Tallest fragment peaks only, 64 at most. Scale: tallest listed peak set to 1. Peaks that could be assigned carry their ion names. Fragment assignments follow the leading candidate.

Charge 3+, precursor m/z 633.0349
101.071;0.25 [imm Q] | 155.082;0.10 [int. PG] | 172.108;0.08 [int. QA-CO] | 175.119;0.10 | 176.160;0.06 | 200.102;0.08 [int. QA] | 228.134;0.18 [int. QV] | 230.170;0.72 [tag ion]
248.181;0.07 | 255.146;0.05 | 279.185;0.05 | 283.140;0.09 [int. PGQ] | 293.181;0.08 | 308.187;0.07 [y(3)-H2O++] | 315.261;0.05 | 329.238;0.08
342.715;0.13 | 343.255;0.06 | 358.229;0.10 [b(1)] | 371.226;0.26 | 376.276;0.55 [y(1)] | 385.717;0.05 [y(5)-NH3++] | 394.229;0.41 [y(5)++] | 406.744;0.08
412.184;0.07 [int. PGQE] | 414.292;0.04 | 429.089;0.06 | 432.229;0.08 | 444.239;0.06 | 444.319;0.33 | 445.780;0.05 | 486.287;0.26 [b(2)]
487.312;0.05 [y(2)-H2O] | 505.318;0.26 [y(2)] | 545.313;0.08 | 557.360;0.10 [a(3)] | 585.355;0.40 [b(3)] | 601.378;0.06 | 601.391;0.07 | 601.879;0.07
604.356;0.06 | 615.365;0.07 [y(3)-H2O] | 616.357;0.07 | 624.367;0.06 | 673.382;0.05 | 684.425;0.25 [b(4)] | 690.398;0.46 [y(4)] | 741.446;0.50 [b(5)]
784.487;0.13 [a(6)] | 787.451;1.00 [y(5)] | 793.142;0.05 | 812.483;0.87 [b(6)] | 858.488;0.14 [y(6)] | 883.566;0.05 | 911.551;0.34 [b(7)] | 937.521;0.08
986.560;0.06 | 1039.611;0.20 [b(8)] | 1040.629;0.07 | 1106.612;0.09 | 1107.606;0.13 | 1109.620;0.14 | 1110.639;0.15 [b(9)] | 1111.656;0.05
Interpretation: [TMT6plex]-QQVVGAVQAPGQEK[TMT6plex]
Posterior probability: 99%
Modifications: a TMT 6/10/11-plex tag on the N-terminus and a TMT 6/10/11-plex tag on K14
Molecular formula: C77[13C]8H143N21[15N]2O25
Monoisotopic mass: 1896.0835 Da
Precursor mass error: -0.3 ppm
Cleavages seen: 12 of 13
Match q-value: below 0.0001
Protein's organism: Rattus norvegicus
Neutral mass: 1896.083 Da
Order not shown by the fragments: G11-Q12

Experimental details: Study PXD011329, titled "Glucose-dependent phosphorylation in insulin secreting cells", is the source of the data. The sample originates from Rattus norvegicus. Sample details: strain: INS-1E; material: cell lysate; medium: Krebs-Ringer bicarbonate HEPES buffer; multiplexed conditions: high glucose 16.7 mM and low glucose 2.5 mM at 5, 30 and 60 min. Peptides were generated by digestion with trypsin. MS used: LTQ Orbitrap Elite.